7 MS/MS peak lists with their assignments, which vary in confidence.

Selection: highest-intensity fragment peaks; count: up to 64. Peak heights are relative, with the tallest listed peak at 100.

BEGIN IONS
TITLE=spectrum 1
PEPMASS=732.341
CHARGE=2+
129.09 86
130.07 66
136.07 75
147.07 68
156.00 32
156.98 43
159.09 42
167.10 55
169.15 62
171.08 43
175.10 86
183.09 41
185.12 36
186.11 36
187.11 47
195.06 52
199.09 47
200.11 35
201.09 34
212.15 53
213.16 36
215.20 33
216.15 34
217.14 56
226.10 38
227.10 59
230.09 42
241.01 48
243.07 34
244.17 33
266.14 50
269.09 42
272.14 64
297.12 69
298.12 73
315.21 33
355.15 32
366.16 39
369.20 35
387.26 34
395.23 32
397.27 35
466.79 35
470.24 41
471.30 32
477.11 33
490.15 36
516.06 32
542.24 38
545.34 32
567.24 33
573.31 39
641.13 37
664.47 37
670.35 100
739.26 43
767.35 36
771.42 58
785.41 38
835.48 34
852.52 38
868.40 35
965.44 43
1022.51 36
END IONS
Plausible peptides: {"TQNGLLS[Phospho]PPAEEK": "99%"}
Ions assigned:
- y_6+, 670.35
- y_1-H2O+, 129.09
- y_1+, 147.07
- b_2-H2O+, 212.15
- y_9-H3PO4+, 965.44
- b_2+, 230.09
- y_5+, 573.31
- y_8-H3PO4+, 852.52
- y_10-H3PO4+, 1022.51

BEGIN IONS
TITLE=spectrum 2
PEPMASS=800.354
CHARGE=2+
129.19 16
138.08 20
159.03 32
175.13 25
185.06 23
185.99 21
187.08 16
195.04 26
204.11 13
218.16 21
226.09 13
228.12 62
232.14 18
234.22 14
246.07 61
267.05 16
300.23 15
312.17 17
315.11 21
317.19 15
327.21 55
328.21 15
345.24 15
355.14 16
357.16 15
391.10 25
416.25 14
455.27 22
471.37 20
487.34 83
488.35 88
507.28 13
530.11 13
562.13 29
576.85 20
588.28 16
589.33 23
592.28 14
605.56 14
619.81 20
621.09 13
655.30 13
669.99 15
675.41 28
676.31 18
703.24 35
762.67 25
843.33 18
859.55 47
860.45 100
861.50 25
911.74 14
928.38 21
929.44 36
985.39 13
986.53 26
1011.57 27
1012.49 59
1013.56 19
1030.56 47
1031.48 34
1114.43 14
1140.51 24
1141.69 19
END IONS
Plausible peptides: {"TGSVQTS[Phospho]PSSTPGTGR": "98%"}
Ions assigned:
- y_5+, 487.34
- b_3-H2O+, 228.12
- b_3+, 246.07
- b_10+, 1012.49
- b_4-H2O+, 327.21
- y_9+, 859.55
- b_2+, 159.03
- y_7+, 675.41
- y_1+, 175.13
- y_8+, 762.67
- b_5-H2O+, 455.27
- y_10-H3PO4+, 928.38
- a_3+, 218.16
- b_10+ isotope, 1013.56
- y_2+, 232.14
- y_6+, 588.28
- a_4+, 317.19
- b_4+, 345.24

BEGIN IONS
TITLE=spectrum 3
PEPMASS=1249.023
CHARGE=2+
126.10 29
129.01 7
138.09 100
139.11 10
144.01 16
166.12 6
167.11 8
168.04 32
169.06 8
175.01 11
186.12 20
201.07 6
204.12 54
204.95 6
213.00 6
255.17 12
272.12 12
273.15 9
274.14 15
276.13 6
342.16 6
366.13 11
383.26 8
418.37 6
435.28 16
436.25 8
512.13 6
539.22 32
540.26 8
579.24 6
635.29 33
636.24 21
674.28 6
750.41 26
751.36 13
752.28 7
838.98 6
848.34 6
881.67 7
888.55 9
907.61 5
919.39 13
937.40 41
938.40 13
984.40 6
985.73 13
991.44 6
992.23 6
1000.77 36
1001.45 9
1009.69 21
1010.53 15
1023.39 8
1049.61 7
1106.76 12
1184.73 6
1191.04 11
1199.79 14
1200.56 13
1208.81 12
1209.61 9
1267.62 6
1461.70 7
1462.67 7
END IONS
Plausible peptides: unknown

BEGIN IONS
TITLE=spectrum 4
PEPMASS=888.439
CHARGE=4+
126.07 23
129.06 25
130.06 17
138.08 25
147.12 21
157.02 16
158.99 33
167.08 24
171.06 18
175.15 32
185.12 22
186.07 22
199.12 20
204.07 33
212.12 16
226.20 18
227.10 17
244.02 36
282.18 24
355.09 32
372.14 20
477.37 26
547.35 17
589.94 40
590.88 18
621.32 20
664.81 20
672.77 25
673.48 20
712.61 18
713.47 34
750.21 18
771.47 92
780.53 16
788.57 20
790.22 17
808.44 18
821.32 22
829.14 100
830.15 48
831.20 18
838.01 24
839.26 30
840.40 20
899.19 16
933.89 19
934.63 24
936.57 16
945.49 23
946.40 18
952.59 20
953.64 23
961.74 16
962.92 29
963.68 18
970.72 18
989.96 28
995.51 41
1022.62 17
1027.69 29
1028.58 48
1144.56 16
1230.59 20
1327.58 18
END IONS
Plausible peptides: no peptide assigned

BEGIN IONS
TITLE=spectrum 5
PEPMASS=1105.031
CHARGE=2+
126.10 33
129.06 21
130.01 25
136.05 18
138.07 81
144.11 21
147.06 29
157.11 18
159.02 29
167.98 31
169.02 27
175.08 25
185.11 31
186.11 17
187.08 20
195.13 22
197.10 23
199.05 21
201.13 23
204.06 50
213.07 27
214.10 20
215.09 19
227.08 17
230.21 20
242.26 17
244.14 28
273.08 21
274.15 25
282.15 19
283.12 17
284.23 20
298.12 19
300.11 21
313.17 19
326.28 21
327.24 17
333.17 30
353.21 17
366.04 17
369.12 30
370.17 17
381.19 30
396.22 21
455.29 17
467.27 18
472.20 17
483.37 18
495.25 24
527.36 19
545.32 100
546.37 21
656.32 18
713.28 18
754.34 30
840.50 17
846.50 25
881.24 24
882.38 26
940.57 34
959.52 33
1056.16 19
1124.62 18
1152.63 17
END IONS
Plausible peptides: {"GRIS[Phospho]VGSDADLVIWDPDSVK": "75%", "GRISVGS[Phospho]DADLVIWDPDSVK": "25%"}
Ions assigned for the leading candidate:
- y_5+, 545.32
- b_10-H3PO4+, 940.57
- y_8+, 959.52
- b_8-H3PO4+, 754.34
- y_3+, 333.17
- imm W, 159.02
- y_1+, 147.06
- y_7+, 846.50
- b_5-H3PO4+, 495.25
- b_2-NH3+, 197.10
- b_4-H3PO4+, 396.22
- y_1-H2O+, 129.06
- y_5+ isotope, 546.37
- y_5-H2O+ or b_11-H3PO4++, 527.36
- precursor-H3PO4++, 1056.16
- b_12-H3PO4+, 1152.63

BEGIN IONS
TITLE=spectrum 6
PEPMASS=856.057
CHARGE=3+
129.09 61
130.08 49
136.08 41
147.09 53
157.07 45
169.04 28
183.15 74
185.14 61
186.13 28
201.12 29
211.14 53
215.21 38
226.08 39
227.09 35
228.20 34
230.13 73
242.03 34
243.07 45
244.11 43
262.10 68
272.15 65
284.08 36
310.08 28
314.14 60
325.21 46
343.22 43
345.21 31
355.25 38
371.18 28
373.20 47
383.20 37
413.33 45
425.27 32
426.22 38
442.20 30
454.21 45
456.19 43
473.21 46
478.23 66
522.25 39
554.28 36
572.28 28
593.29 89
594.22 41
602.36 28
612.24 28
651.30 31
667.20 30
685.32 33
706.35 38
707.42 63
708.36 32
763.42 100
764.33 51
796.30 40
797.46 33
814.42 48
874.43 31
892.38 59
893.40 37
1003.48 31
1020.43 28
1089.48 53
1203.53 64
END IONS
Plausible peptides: {"TQDGVALEIQPLNS[Phospho]QEGLDSEDK": "99%"}
Ions assigned:
- y_7+, 763.42
- y_5+, 593.29
- b_2+, 230.13
- y_2+, 262.10
- y_4+, 478.23
- y_1-H2O+, 129.09
- y_8+, 892.38
- y_10-H3PO4+, 1089.48
- y_1+, 147.09
- y_7+ isotope, 764.33
- b_8+, 814.42
- y_5+ isotope, 594.22
- y_6+, 706.35
- y_8+ isotope, 893.40
- b_6-H2O+, 554.28
- b_7+, 685.32
- y_11++, 651.30
- b_3+, 345.21
- b_6+, 572.28
- y_11-H3PO4++, 602.36
- y_9+, 1020.43

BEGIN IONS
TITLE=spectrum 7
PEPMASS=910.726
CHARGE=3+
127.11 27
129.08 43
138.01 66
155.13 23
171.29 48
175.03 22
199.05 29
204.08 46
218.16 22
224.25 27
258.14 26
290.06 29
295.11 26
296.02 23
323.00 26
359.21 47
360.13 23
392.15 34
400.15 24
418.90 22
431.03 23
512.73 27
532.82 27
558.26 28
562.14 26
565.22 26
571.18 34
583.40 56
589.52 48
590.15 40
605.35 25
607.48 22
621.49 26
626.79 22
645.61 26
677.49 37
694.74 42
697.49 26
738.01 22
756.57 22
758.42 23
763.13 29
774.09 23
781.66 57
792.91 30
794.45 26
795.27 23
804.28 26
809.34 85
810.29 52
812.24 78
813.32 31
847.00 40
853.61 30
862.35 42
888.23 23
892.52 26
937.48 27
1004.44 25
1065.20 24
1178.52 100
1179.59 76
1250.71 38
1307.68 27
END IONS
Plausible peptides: no reliable match

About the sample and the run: The sample was sourced from Mus musculus. MS/MS acquired on Orbitrap Fusion Lumos. Expect fragment mass errors of up to 0.5 m/z.